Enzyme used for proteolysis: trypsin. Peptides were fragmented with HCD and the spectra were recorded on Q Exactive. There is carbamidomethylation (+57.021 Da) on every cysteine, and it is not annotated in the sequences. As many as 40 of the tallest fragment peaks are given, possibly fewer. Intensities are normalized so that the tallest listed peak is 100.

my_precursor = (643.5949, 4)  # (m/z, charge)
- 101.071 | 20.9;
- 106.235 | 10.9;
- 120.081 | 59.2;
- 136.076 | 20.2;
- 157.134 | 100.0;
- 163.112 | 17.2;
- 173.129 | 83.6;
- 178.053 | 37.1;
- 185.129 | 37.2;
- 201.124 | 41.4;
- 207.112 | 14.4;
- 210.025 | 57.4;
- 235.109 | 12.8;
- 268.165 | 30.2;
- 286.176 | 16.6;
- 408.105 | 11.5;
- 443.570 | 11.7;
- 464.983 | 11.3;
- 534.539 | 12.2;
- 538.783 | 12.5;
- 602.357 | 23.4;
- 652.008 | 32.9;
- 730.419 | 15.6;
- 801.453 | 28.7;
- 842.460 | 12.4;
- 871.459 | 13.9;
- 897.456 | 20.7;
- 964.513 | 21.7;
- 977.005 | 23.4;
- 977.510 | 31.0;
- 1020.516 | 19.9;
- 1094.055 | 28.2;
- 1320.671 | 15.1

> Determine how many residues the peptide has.
23 residues long.

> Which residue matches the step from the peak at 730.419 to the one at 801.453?
Gap 71.034: alanine (A), residue mass 71.037.

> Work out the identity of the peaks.
157.13 [a2] | 173.13 [internal TV-CO] | 120.08 [Imm-F] | 201.12 [internal TV] | 185.13 [b2] | 977.51 [y17++ isotope] | 268.17 [b3-H2O] | 801.45 [y7] | 1094.06 [y19++] | 977.01 [y17++] | 602.36 [y5] | 964.51 [y8] | 101.07 [Imm-Q] | 136.08 [Imm-Y] | 1020.52 [y18++] | 286.18 [b3] | 730.42 [y6] | 1320.67 [y11] | 842.46 [y14++]

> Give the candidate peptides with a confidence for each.
AITVFSPDGHLLQVEYAQEAVRK (prob. 0.99)

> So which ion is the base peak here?
You are looking at a2 at m/z 157.134, which corresponds to the first 2 residues (AI), charge 1+, minus CO.

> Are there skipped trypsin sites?
Cleavage was missed after R22, for a total of 1.